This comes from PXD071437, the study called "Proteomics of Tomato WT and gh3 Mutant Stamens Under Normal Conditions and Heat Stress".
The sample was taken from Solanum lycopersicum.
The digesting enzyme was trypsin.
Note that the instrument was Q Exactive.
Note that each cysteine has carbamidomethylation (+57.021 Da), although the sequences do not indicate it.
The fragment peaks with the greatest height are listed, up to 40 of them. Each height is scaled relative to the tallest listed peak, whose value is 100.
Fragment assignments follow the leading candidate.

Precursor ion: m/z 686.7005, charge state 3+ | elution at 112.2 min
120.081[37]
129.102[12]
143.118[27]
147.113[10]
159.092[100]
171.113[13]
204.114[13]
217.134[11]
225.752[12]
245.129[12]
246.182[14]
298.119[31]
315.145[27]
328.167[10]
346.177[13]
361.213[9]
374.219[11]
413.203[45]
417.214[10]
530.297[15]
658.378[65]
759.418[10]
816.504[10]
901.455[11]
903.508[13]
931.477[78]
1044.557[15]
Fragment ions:
147.113 → y1 +K
246.182 → y2 +V
361.213 → y3 +D
658.378 → y6 +PSI
759.418 → y7 +T
931.477 → y9 +GD
1044.557 → y10 +L
171.113 → b2 +GL
901.455 → b8
129.102 → y1-H2O
143.118 → a2
217.134 → int PF-CO
245.129 → int PF
315.145 → int WQ
328.167 → int PFT-H2O
346.177 → int PFT
413.203 → int PSID
417.214 → int PFTA
530.297 → int PFTAL
120.081 → immonium F
159.092 → immonium W
ID: GLWQPFTALLGDTPSIDVK - secure, 99%
Modified residues: none
Precursor error: -1.8 ppm
Bonds covered: 9 of 18
Protein: ATP synthase subunit gamma, mitochondrial (A0A3Q7FRU0)
Protein positions: 86-104
Observed mass: 2057.080 Da
Order not fixed by the main ion series: G1-L2, W3-A8, G11-D12, P14-I16